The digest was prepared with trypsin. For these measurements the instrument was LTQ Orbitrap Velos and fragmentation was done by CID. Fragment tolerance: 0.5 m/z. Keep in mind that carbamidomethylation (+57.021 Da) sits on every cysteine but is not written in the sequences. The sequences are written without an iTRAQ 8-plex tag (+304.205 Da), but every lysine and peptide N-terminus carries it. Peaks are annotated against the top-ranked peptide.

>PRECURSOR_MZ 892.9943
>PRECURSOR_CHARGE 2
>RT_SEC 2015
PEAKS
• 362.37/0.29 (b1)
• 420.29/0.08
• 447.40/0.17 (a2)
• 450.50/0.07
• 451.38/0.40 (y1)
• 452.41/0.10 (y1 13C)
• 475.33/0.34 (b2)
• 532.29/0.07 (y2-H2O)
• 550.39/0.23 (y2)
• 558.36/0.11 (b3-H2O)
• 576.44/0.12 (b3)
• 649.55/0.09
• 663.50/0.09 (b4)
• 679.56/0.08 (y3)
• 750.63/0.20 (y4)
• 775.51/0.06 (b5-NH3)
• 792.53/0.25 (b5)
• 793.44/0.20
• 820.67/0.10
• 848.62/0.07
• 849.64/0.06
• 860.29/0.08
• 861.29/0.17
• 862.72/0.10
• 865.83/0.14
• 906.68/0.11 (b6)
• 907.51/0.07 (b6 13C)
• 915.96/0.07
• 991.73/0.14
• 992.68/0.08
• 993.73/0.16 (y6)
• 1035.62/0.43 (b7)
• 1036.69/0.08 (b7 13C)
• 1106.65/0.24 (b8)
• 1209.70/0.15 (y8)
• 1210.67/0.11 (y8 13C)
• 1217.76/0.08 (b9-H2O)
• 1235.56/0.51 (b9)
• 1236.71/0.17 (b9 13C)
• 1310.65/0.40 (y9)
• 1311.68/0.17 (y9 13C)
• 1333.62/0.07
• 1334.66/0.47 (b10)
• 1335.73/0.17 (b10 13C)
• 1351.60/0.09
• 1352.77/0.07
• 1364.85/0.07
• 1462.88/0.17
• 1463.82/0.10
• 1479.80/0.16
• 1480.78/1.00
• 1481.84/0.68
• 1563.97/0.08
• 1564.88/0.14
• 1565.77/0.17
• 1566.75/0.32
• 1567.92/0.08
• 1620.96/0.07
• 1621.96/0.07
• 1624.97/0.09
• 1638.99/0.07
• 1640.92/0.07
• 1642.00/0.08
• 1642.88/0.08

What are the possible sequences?
GITSENEAEVK, very high

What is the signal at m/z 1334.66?
Peak at m/z 1334.66, assigned b10: the first 10 residues (GITSENEAEV), charge 1+.